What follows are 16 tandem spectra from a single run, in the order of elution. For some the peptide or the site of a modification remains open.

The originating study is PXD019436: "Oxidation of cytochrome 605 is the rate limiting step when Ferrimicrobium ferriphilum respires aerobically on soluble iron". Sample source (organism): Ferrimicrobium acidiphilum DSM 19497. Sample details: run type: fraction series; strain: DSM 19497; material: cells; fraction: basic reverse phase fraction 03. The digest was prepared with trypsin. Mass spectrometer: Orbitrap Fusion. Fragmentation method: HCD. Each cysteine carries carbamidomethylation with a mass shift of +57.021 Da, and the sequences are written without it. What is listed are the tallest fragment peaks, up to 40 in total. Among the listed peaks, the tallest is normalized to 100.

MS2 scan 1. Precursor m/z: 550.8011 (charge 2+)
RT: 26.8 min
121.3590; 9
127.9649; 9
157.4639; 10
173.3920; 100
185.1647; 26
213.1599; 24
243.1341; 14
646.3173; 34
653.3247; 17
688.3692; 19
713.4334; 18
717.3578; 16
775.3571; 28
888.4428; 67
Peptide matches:
1) IVIEGEGQ[Deamidated]VR 85%
Modifications: deamidation on Q8 | Elemental formula: C47H81N13O17 | Error: +0.3 ppm | Cleavages seen: 3 of 9 | Order not shown by the fragments: I1-V2, G5-R10
Peak assignments:
121.3590; 9 unassigned
127.9649; 9 unassigned
157.4639; 10 unassigned
173.3920; 100 unassigned
185.1647; 26 a_2
213.1599; 24 b_2
243.1341; 14 internal IE
646.3173; 34 y_6
653.3247; 17 unassigned
688.3692; 19 unassigned
713.4334; 18 unassigned
717.3578; 16 unassigned
775.3571; 28 y_7
888.4428; 67 y_8

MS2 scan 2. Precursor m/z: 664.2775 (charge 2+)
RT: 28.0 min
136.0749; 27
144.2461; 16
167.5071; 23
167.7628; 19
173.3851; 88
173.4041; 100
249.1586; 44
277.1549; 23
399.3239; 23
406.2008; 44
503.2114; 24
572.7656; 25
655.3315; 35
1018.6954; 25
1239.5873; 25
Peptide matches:
1) YLEMSQQDENA 40%
Peak assignments:
136.0749; 27 imm(Y)
144.2461; 16 unassigned
167.5071; 23 unassigned
167.7628; 19 unassigned
173.3851; 88 unassigned
173.4041; 100 unassigned
249.1586; 44 a_2
277.1549; 23 b_2
399.3239; 23 unassigned
406.2008; 44 b_3
503.2114; 24 unassigned
572.7656; 25 unassigned
655.3315; 35 unassigned
1018.6954; 25 unassigned
1239.5873; 25 unassigned

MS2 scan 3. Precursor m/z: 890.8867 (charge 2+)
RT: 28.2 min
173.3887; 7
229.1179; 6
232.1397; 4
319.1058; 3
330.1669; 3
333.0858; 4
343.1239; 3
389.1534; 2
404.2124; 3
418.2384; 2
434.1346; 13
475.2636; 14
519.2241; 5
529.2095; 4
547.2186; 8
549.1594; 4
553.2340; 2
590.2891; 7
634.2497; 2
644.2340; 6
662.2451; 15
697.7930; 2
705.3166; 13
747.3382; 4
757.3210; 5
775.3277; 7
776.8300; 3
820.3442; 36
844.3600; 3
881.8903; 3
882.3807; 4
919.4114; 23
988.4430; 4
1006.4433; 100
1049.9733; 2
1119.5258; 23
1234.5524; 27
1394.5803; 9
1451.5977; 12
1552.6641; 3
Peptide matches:
1) LDTGCDISVDDDGSVGR 99%
Modifications: only the fixed ones | Elemental formula: C69H113N21O32S | Error: +0.4 ppm | Cleavages seen: 13 of 16 | Order not shown by the fragments: L1-D2, S14-V15, G16-R17
Peak assignments:
173.3887; 7 unassigned
229.1179; 6 b_2
232.1397; 4 y_2
319.1058; 3 internal TGC
330.1669; 3 b_3
333.0858; 4 internal GCD
343.1239; 3 unassigned
389.1534; 2 unassigned
404.2124; 3 unassigned
418.2384; 2 y_4
434.1346; 13 internal DTGC
475.2636; 14 y_5
519.2241; 5 a_5
529.2095; 4 b_5-H2O
547.2186; 8 b_5
549.1594; 4 unassigned
553.2340; 2 unassigned
590.2891; 7 y_6
634.2497; 2 a_6
644.2340; 6 b_6-H2O
662.2451; 15 b_6
697.7930; 2 y_13^2
705.3166; 13 y_7
747.3382; 4 a_7
757.3210; 5 b_7-H2O
775.3277; 7 b_7
776.8300; 3 y_15^2
820.3442; 36 y_8
844.3600; 3 unassigned
881.8903; 3 unassigned
882.3807; 4 precursor-NH3^2
919.4114; 23 y_9
988.4430; 4 unassigned
1006.4433; 100 y_10
1049.9733; 2 unassigned
1119.5258; 23 y_11
1234.5524; 27 y_12
1394.5803; 9 y_13
1451.5977; 12 y_14
1552.6641; 3 y_15

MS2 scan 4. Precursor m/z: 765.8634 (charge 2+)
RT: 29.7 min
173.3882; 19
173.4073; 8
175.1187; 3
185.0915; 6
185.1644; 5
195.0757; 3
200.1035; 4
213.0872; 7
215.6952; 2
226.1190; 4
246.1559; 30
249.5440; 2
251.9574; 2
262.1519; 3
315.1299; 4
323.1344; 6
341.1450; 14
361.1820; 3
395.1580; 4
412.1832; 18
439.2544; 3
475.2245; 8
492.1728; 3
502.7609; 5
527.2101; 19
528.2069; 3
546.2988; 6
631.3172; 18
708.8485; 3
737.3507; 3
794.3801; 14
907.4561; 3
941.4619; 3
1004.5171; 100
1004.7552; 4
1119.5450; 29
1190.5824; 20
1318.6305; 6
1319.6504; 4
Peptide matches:
1) DPQADPLYGVNN[Deamidated]AR 98%
Modifications: deamidation on N12 | Elemental formula: C65H99N19O24 | Error: +0.8 ppm | Cleavages seen: 11 of 13 | Order not shown by the fragments: D1-P2, G9-V10
Peak assignments:
173.3882; 19 unassigned
173.4073; 8 unassigned
175.1187; 3 y_1
185.0915; 6 a_2
185.1644; 5 unassigned
195.0757; 3 b_2-H2O
200.1035; 4 internal QA
213.0872; 7 b_2
215.6952; 2 unassigned
226.1190; 4 internal PQ
246.1559; 30 y_2
249.5440; 2 unassigned
251.9574; 2 unassigned
262.1519; 3 unassigned
315.1299; 4 internal QAD
323.1344; 6 b_3-H2O
341.1450; 14 b_3
361.1820; 3 y_3
395.1580; 4 b_4-NH3
412.1832; 18 b_4
439.2544; 3 unassigned
475.2245; 8 y_4
492.1728; 3 unassigned
502.7609; 5 y_9^2
527.2101; 19 b_5
528.2069; 3 unassigned
546.2988; 6 unassigned
631.3172; 18 y_6
708.8485; 3 unassigned
737.3507; 3 b_7
794.3801; 14 y_7
907.4561; 3 y_8
941.4619; 3 unassigned
1004.5171; 100 y_9
1004.7552; 4 unassigned
1119.5450; 29 y_10
1190.5824; 20 y_11
1318.6305; 6 y_12
1319.6504; 4 unassigned

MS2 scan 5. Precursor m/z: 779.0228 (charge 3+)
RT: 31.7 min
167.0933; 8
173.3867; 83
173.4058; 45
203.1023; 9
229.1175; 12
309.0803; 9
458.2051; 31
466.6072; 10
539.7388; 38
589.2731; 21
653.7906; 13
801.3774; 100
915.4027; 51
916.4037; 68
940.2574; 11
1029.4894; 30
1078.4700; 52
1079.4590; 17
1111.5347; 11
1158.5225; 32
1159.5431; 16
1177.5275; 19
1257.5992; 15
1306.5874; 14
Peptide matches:
1) RM[Oxidation]PGAADEAYVEIDPDN[Deamidated]GEIR 45%
2) RMP[Oxidation]GAADEAYVEIDPDN[Deamidated]GEIR 40%
Peak assignments, assuming the first:
167.0933; 8 unassigned
173.3867; 83 unassigned
173.4058; 45 unassigned
203.1023; 9 unassigned
229.1175; 12 internal VE
309.0803; 9 unassigned
458.2051; 31 b_9^2
466.6072; 10 unassigned
539.7388; 38 b_10^2
589.2731; 21 b_11^2
653.7906; 13 b_12^2
801.3774; 100 y_7
915.4027; 51 b_9
916.4037; 68 y_8
940.2574; 11 unassigned
1029.4894; 30 y_9
1078.4700; 52 b_10
1079.4590; 17 unassigned
1111.5347; 11 unassigned
1158.5225; 32 y_10
1159.5431; 16 b_11-H2O
1177.5275; 19 b_11
1257.5992; 15 y_11
1306.5874; 14 b_12

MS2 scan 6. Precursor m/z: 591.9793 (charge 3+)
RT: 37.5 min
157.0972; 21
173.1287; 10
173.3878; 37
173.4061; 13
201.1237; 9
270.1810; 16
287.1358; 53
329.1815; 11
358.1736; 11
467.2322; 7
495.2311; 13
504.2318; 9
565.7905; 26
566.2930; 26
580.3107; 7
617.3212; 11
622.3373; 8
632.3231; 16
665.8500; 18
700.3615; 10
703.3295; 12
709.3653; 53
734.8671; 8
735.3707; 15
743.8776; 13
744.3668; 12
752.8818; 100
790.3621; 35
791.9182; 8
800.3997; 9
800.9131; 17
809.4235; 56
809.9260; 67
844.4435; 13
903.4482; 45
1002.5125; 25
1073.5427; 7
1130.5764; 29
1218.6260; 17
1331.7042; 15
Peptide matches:
1) GVLSSSLGAVLSAHHAPGN 99%
Modifications: none | Elemental formula: C76H124N24O25 | Error: -0.5 ppm | Cleavages seen: 14 of 18 | Order not shown by the fragments: G1-V2, A13-H14, P17-N19
Peak assignments:
157.0972; 21 b_2
173.1287; 10 internal LS-CO
173.3878; 37 unassigned
173.4061; 13 unassigned
201.1237; 9 internal LS
270.1810; 16 b_3
287.1358; 53 y_3
329.1815; 11 internal SLGA
358.1736; 11 y_4
467.2322; 7 unassigned
495.2311; 13 y_5
504.2318; 9 unassigned
565.7905; 26 y_12^2
566.2930; 26 y_12^2+i
580.3107; 7 unassigned
617.3212; 11 unassigned
622.3373; 8 y_13^2
632.3231; 16 unassigned
665.8500; 18 y_14^2
700.3615; 10 y_15-H2O^2
703.3295; 12 y_7
709.3653; 53 y_15^2
734.8671; 8 unassigned
735.3707; 15 unassigned
743.8776; 13 y_16-H2O^2
744.3668; 12 y_16-NH3^2
752.8818; 100 y_16^2
790.3621; 35 y_8
791.9182; 8 unassigned
800.3997; 9 unassigned
800.9131; 17 y_17-NH3^2
809.4235; 56 y_17^2
809.9260; 67 y_17^2+i
844.4435; 13 unassigned
903.4482; 45 y_9
1002.5125; 25 y_10
1073.5427; 7 y_11
1130.5764; 29 y_12
1218.6260; 17 unassigned
1331.7042; 15 unassigned

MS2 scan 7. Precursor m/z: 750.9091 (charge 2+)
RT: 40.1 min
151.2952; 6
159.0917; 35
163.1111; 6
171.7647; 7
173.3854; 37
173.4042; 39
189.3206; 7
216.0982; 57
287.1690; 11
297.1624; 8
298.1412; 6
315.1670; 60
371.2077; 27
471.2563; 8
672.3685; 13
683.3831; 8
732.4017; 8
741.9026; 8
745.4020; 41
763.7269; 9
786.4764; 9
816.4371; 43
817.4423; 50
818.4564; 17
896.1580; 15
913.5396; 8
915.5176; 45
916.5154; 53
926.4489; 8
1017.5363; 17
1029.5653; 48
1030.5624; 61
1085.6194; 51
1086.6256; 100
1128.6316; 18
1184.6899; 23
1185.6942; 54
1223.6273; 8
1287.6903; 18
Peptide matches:
1) ALWVNVAPATGFPR as its M+2 isotope 75%
Peak assignments:
151.2952; 6 unassigned
159.0917; 35 imm(W)
163.1111; 6 unassigned
171.7647; 7 unassigned
173.3854; 37 unassigned
173.4042; 39 unassigned
189.3206; 7 unassigned
216.0982; 57 unassigned
287.1690; 11 unassigned
297.1624; 8 unassigned
298.1412; 6 unassigned
315.1670; 60 unassigned
371.2077; 27 b_3
471.2563; 8 unassigned
672.3685; 13 unassigned
683.3831; 8 b_6
732.4017; 8 unassigned
741.9026; 8 unassigned
745.4020; 41 y_7
763.7269; 9 unassigned
786.4764; 9 unassigned
816.4371; 43 y_8
817.4423; 50 y_8+i
818.4564; 17 unassigned
896.1580; 15 unassigned
913.5396; 8 unassigned
915.5176; 45 y_9
916.5154; 53 y_9+i
926.4489; 8 unassigned
1017.5363; 17 unassigned
1029.5653; 48 y_10
1030.5624; 61 y_10+i
1085.6194; 51 unassigned
1086.6256; 100 unassigned
1128.6316; 18 y_11
1184.6899; 23 unassigned
1185.6942; 54 unassigned
1223.6273; 8 unassigned
1287.6903; 18 unassigned

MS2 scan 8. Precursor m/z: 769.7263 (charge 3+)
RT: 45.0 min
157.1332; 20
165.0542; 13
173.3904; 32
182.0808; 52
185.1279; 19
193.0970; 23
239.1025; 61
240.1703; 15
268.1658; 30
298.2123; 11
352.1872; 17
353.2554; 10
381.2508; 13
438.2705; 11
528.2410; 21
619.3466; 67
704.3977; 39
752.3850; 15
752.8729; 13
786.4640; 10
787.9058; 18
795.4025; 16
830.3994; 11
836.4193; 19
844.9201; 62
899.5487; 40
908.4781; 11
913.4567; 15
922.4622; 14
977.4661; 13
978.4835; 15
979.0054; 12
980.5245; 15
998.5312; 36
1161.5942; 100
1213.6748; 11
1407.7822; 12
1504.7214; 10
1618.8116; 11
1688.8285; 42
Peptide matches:
1) ALLADIHTYYPSASNAPGLLGY 90%
Modifications: none | Elemental formula: C107H159N25O32 | Error: -0.5 ppm | Cleavages seen: 9 of 21 | Order not shown by the fragments: A1-L2, A4-Y9, P11-S14, N15-A16, P17-L19
Peak assignments:
157.1332; 20 a_2
165.0542; 13 unassigned
173.3904; 32 unassigned
182.0808; 52 y_1
185.1279; 19 b_2
193.0970; 23 unassigned
239.1025; 61 y_2
240.1703; 15 unassigned
268.1658; 30 internal PGL
298.2123; 11 b_3
352.1872; 17 y_3
353.2554; 10 unassigned
381.2508; 13 internal PGLL
438.2705; 11 internal PGLLG
528.2410; 21 internal PSASNA
619.3466; 67 y_6
704.3977; 39 unassigned
752.3850; 15 b_14^2
752.8729; 13 unassigned
786.4640; 10 unassigned
787.9058; 18 unassigned
795.4025; 16 unassigned
830.3994; 11 unassigned
836.4193; 19 unassigned
844.9201; 62 b_16^2
899.5487; 40 unassigned
908.4781; 11 unassigned
913.4567; 15 unassigned
922.4622; 14 unassigned
977.4661; 13 unassigned
978.4835; 15 unassigned
979.0054; 12 unassigned
980.5245; 15 b_9-H2O
998.5312; 36 b_9
1161.5942; 100 b_10
1213.6748; 11 unassigned
1407.7822; 12 unassigned
1504.7214; 10 unassigned
1618.8116; 11 unassigned
1688.8285; 42 b_16

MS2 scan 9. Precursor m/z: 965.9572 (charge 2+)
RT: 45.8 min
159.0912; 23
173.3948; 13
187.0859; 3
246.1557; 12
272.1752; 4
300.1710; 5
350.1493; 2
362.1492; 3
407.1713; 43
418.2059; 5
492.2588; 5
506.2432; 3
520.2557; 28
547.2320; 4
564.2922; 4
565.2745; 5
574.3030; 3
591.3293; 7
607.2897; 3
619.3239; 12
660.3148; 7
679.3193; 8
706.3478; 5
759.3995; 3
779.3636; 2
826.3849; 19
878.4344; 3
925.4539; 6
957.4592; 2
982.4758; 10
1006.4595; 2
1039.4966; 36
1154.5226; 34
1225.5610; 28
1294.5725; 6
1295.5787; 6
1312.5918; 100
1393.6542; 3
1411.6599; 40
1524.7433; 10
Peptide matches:
1) GYWLVSADGGVFNFGN[Deamidated]AR 98%
Modifications: deamidation on N16 | Elemental formula: C89H123N23O26 | Error: -0.6 ppm | Cleavages seen: 13 of 17 | Order not shown by the fragments: G1-W3, G15-N16, A17-R18
Peak assignments:
159.0912; 23 imm(W)
173.3948; 13 unassigned
187.0859; 3 unassigned
246.1557; 12 y_2
272.1752; 4 internal WL-CO
300.1710; 5 internal WL
350.1493; 2 internal YW
362.1492; 3 unassigned
407.1713; 43 b_3
418.2059; 5 y_4
492.2588; 5 a_4
506.2432; 3 unassigned
520.2557; 28 b_4
547.2320; 4 unassigned
564.2922; 4 unassigned
565.2745; 5 y_5
574.3030; 3 unassigned
591.3293; 7 a_5
607.2897; 3 unassigned
619.3239; 12 b_5
660.3148; 7 unassigned
679.3193; 8 y_6
706.3478; 5 unassigned
759.3995; 3 unassigned
779.3636; 2 unassigned
826.3849; 19 y_7
878.4344; 3 unassigned
925.4539; 6 y_8
957.4592; 2 unassigned
982.4758; 10 y_9
1006.4595; 2 b_10
1039.4966; 36 y_10
1154.5226; 34 y_11
1225.5610; 28 y_12
1294.5725; 6 y_13-H2O
1295.5787; 6 y_13-H2O+i
1312.5918; 100 y_13
1393.6542; 3 y_14-H2O
1411.6599; 40 y_14
1524.7433; 10 y_15

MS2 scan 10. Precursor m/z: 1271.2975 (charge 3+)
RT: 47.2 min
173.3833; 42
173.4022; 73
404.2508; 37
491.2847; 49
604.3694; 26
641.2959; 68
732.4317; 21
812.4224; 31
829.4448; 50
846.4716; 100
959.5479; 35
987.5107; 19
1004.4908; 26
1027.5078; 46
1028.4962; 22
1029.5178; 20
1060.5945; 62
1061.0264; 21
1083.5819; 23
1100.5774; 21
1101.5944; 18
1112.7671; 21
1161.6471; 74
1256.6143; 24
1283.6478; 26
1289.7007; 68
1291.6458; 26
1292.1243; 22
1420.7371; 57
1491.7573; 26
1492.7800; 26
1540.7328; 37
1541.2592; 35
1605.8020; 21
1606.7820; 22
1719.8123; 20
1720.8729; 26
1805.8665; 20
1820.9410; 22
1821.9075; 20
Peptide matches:
1) SLSVNTNISAIEAYNNLN[Deamidated]ATN[Deamidated]NAMQTTINQLSSGLK 30%
2) SLSVNTNISAIEAYNNLN[Deamidated]ATNN[Deamidated]AMQTTINQLSSGLK 15%
3) SLSVNTNISAIEAYN[Deamidated]NLNATN[Deamidated]NAMQTTINQLSSGLK 15%
4) SLSVNTNISAIEAYNN[Deamidated]LNATN[Deamidated]NAMQTTINQLSSGLK 10%
Peak assignments, assuming the first:
173.3833; 42 unassigned
173.4022; 73 unassigned
404.2508; 37 y_4
491.2847; 49 y_5
604.3694; 26 y_6
641.2959; 68 unassigned
732.4317; 21 y_7
812.4224; 31 b_8-NH3
829.4448; 50 b_8
846.4716; 100 y_8
959.5479; 35 y_9
987.5107; 19 b_10
1004.4908; 26 y_19^2
1027.5078; 46 unassigned
1028.4962; 22 unassigned
1029.5178; 20 unassigned
1060.5945; 62 y_10
1061.0264; 21 y_20^2
1083.5819; 23 b_11-NH3
1100.5774; 21 b_11
1101.5944; 18 unassigned
1112.7671; 21 unassigned
1161.6471; 74 y_11
1256.6143; 24 y_23^2
1283.6478; 26 b_13-NH3
1289.7007; 68 y_12
1291.6458; 26 unassigned
1292.1243; 22 y_24^2
1420.7371; 57 y_13
1491.7573; 26 y_14
1492.7800; 26 unassigned
1540.7328; 37 unassigned
1541.2592; 35 unassigned
1605.8020; 21 y_15
1606.7820; 22 unassigned
1719.8123; 20 unassigned
1720.8729; 26 y_16
1805.8665; 20 unassigned
1820.9410; 22 unassigned
1821.9075; 20 y_17

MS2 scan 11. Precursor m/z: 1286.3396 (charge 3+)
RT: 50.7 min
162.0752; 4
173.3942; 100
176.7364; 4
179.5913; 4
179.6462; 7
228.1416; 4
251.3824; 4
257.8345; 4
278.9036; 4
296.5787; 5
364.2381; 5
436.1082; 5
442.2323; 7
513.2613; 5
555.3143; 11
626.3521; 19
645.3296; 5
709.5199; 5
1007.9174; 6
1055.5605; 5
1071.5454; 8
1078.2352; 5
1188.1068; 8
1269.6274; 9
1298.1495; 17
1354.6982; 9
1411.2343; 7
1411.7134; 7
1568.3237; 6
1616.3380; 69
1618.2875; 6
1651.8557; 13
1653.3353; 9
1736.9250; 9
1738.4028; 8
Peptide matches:
1) AAELGLAPLAEIIGYGQVAGPDTSLLHQPSNAIN[Deamidated]DALR 40%
2) AAELGLAPLAEIIGYGQVAGPDTSLLHQPSN[Deamidated]AINDALR 35%
Peak assignments, assuming the first:
162.0752; 4 unassigned
173.3942; 100 unassigned
176.7364; 4 unassigned
179.5913; 4 unassigned
179.6462; 7 unassigned
228.1416; 4 unassigned
251.3824; 4 unassigned
257.8345; 4 unassigned
278.9036; 4 unassigned
296.5787; 5 unassigned
364.2381; 5 internal LLH
436.1082; 5 unassigned
442.2323; 7 b_5
513.2613; 5 unassigned
555.3143; 11 b_6
626.3521; 19 b_7
645.3296; 5 unassigned
709.5199; 5 unassigned
1007.9174; 6 unassigned
1055.5605; 5 unassigned
1071.5454; 8 y_10
1078.2352; 5 unassigned
1188.1068; 8 y_23^2
1269.6274; 9 y_24^2
1298.1495; 17 y_25^2
1354.6982; 9 y_26^2
1411.2343; 7 y_27^2
1411.7134; 7 unassigned
1568.3237; 6 unassigned
1616.3380; 69 y_31^2
1618.2875; 6 unassigned
1651.8557; 13 y_32^2
1653.3353; 9 unassigned
1736.9250; 9 y_34^2
1738.4028; 8 unassigned

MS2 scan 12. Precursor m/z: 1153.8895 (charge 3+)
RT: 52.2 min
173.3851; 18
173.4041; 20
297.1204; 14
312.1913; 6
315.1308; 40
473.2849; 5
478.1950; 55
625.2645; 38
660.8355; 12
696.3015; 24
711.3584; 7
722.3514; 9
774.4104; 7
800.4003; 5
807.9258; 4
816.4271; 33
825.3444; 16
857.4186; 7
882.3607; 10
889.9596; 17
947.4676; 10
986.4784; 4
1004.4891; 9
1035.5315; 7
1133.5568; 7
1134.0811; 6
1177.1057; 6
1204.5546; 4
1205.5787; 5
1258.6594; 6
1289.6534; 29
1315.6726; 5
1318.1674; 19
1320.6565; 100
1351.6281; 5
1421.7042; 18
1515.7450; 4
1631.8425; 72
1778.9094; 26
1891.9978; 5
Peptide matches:
1) [Formyl]-GGTAYFAEGPGASPNYIFPLTPSTNFSVDNLAR 90%
Modifications: formylation on the N-terminus | Elemental formula: C157H227N39O50 | Error: +1.4 ppm | Cleavages seen: 15 of 32 | Order not shown by the fragments: G1-A4, P10-A12, S13-Y16, P19-L20, P22-T24, N25-F26, S27-D29, N30-R33
Peak assignments:
173.3851; 18 unassigned
173.4041; 20 unassigned
297.1204; 14 b_4-H2O
312.1913; 6 internal PLT
315.1308; 40 b_4
473.2849; 5 y_4
478.1950; 55 b_5
625.2645; 38 b_6
660.8355; 12 y_12^2
696.3015; 24 b_7
711.3584; 7 y_13^2
722.3514; 9 unassigned
774.4104; 7 y_7
800.4003; 5 unassigned
807.9258; 4 unassigned
816.4271; 33 y_15^2
825.3444; 16 b_8
857.4186; 7 unassigned
882.3607; 10 b_9
889.9596; 17 y_16^2
947.4676; 10 unassigned
986.4784; 4 unassigned
1004.4891; 9 unassigned
1035.5315; 7 y_9
1133.5568; 7 unassigned
1134.0811; 6 unassigned
1177.1057; 6 y_21^2
1204.5546; 4 unassigned
1205.5787; 5 unassigned
1258.6594; 6 unassigned
1289.6534; 29 y_24^2
1315.6726; 5 unassigned
1318.1674; 19 y_25^2
1320.6565; 100 y_12
1351.6281; 5 unassigned
1421.7042; 18 y_13
1515.7450; 4 unassigned
1631.8425; 72 y_15
1778.9094; 26 y_16
1891.9978; 5 y_17

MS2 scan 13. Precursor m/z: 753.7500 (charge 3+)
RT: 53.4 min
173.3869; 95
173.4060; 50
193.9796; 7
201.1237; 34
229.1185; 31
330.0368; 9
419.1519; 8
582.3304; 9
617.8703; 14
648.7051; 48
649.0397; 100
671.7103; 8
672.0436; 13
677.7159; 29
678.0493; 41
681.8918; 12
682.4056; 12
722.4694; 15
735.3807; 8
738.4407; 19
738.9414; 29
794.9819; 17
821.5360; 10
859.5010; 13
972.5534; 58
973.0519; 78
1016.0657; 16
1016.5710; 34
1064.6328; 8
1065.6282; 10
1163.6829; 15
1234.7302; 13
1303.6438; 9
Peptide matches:
1) DLSPEELLQAVQDVHAIIIR 99%
Modifications: none | Elemental formula: C100H167N27O32 | Error: +0.5 ppm | Cleavages seen: 11 of 19 | Order not shown by the fragments: D1-L2, P4-E5, Q12-D13, H15-R20
Peak assignments:
173.3869; 95 unassigned
173.4060; 50 unassigned
193.9796; 7 unassigned
201.1237; 34 a_2
229.1185; 31 b_2
330.0368; 9 unassigned
419.1519; 8 unassigned
582.3304; 9 unassigned
617.8703; 14 y_11^2
648.7051; 48 y_17^3
649.0397; 100 y_17^3+i
671.7103; 8 unassigned
672.0436; 13 unassigned
677.7159; 29 y_18^3
678.0493; 41 y_18^3+i
681.8918; 12 y_12^2
682.4056; 12 unassigned
722.4694; 15 y_6
735.3807; 8 unassigned
738.4407; 19 y_13^2
738.9414; 29 y_13^2+i
794.9819; 17 y_14^2
821.5360; 10 y_7
859.5010; 13 y_15^2
972.5534; 58 y_17^2
973.0519; 78 y_17^2+i
1016.0657; 16 y_18^2
1016.5710; 34 y_18^2+i
1064.6328; 8 y_9
1065.6282; 10 y_9+i
1163.6829; 15 y_10
1234.7302; 13 y_11
1303.6438; 9 unassigned

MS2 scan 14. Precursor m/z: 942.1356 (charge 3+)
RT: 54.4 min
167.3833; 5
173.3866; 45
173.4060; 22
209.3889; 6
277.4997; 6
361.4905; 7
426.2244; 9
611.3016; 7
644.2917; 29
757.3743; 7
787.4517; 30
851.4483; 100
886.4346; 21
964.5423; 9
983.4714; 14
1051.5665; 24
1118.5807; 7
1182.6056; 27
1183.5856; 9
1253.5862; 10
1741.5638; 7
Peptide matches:
1) VDTEAQPELAQAFQ[Deamidated]IMSIPTLM[Oxidation]AFR 55%
2) VDTEAQPELAQ[Deamidated]AFQIMSIPTLM[Oxidation]AFR 30%
Peak assignments, assuming the first:
167.3833; 5 unassigned
173.3866; 45 unassigned
173.4060; 22 unassigned
209.3889; 6 unassigned
277.4997; 6 unassigned
361.4905; 7 unassigned
426.2244; 9 y_7^2
611.3016; 7 unassigned
644.2917; 29 b_6
757.3743; 7 unassigned
787.4517; 30 y_7-CH4SO
851.4483; 100 y_7
886.4346; 21 unassigned
964.5423; 9 unassigned
983.4714; 14 b_9
1051.5665; 24 y_9
1118.5807; 7 unassigned
1182.6056; 27 y_10
1183.5856; 9 unassigned
1253.5862; 10 unassigned
1741.5638; 7 unassigned

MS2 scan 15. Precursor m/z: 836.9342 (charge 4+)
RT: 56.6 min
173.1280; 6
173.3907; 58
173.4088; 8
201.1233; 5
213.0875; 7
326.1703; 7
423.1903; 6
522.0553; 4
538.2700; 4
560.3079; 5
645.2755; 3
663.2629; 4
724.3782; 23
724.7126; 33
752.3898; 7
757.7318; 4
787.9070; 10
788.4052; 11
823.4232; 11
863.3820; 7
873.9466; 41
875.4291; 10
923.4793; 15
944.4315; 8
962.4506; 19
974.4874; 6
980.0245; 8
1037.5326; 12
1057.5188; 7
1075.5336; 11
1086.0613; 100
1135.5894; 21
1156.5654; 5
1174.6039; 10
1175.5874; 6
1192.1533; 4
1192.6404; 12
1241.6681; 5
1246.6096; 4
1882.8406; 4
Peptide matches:
1) SIADEVTM[Oxidation]VIVPDLVTAATRPDGTIDLAMWK 90%
Modifications: oxidation on M8 | Elemental formula: C147H242N36O48S2 | Error: +1.0 ppm | Cleavages seen: 13 of 30 | Order not shown by the fragments: S1-I2, A3-M8, T19-R20, P21-K31
Peak assignments:
173.1280; 6 a_2
173.3907; 58 unassigned
173.4088; 8 unassigned
201.1233; 5 b_2
213.0875; 7 internal PD
326.1703; 7 internal PDL
423.1903; 6 unassigned
522.0553; 4 unassigned
538.2700; 4 unassigned
560.3079; 5 unassigned
645.2755; 3 unassigned
663.2629; 4 unassigned
724.3782; 23 y_20^3
724.7126; 33 y_20^3+i
752.3898; 7 y_13^2
757.7318; 4 unassigned
787.9070; 10 y_14^2
788.4052; 11 y_14^2+i
823.4232; 11 y_15^2
863.3820; 7 b_8
873.9466; 41 y_16^2
875.4291; 10 unassigned
923.4793; 15 y_17^2
944.4315; 8 b_9-H2O
962.4506; 19 b_9
974.4874; 6 unassigned
980.0245; 8 y_18^2
1037.5326; 12 y_19^2
1057.5188; 7 b_10-H2O
1075.5336; 11 b_10
1086.0613; 100 y_20^2
1135.5894; 21 y_21^2
1156.5654; 5 unassigned
1174.6039; 10 b_11
1175.5874; 6 unassigned
1192.1533; 4 unassigned
1192.6404; 12 unassigned
1241.6681; 5 y_23^2
1246.6096; 4 y_11
1882.8406; 4 unassigned

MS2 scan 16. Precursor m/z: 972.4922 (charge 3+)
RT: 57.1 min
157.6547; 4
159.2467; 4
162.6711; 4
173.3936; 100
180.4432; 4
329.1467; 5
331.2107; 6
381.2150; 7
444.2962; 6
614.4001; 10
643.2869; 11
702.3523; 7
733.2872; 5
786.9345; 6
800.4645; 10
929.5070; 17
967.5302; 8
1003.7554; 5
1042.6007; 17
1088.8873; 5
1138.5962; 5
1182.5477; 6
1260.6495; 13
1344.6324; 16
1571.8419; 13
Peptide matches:
1) N[Deamidated]GGVWQPSPGSIYPTLSMLEDAGLIVGR 85%
Modifications: deamidation on N1 | Elemental formula: C130H203N33O41S | Error: +0.4 ppm | Cleavages seen: 10 of 27 | Order not shown by the fragments: N1-V4, W5-Q6, P7-Y13, P14-L16, S17-M18, D21-A22, G23-L24, V26-R28
Peak assignments:
157.6547; 4 unassigned
159.2467; 4 unassigned
162.6711; 4 unassigned
173.3936; 100 unassigned
180.4432; 4 unassigned
329.1467; 5 b_4
331.2107; 6 y_3
381.2150; 7 unassigned
444.2962; 6 y_4
614.4001; 10 y_6
643.2869; 11 b_6
702.3523; 7 unassigned
733.2872; 5 unassigned
786.9345; 6 unassigned
800.4645; 10 y_8
929.5070; 17 y_9
967.5302; 8 unassigned
1003.7554; 5 unassigned
1042.6007; 17 y_10
1088.8873; 5 unassigned
1138.5962; 5 unassigned
1182.5477; 6 unassigned
1260.6495; 13 y_12
1344.6324; 16 b_13
1571.8419; 13 y_15